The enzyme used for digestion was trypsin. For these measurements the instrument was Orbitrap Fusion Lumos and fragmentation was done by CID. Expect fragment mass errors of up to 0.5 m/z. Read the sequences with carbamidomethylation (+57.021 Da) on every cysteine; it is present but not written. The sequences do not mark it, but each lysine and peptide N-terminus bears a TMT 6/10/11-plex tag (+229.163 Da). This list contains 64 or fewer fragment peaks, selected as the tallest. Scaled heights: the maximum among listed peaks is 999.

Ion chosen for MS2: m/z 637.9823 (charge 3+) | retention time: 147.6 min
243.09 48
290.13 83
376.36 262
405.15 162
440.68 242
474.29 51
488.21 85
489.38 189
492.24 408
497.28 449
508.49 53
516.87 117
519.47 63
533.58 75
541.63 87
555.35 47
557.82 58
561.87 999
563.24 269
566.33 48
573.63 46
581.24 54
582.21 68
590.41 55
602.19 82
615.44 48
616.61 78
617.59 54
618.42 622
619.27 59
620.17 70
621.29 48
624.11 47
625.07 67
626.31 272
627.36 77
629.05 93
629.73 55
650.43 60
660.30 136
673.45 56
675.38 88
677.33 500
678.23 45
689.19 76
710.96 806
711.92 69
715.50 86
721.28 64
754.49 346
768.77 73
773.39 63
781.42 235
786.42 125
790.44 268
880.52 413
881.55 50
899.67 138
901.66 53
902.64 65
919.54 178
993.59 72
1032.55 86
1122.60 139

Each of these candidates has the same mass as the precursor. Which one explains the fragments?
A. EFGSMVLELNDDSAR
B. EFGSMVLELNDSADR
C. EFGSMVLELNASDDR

Best fit: C

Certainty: near certain
Marked peaks:
290.13	y2
405.15	y3
492.24	y4
563.24	y5
677.33	y6
790.44	y7
919.54	y8
1032.55	y9
516.87	y9^2+
566.33	y10^2+
650.43	b4
781.42	b5
880.52	b6
993.59	b7
497.28	b7^2+
1122.60	b8
561.87	b8^2+
618.42	b9^2+
710.96	b11^2+
754.49	b12^2+
474.29	y4-H2O
660.30	y6-NH3
773.39	y7-NH3
488.21	b2-H2O or b7-H2O^2+
675.38	y12^2+ or b10^2+
678.23	y6 iso1
881.55	b6 iso1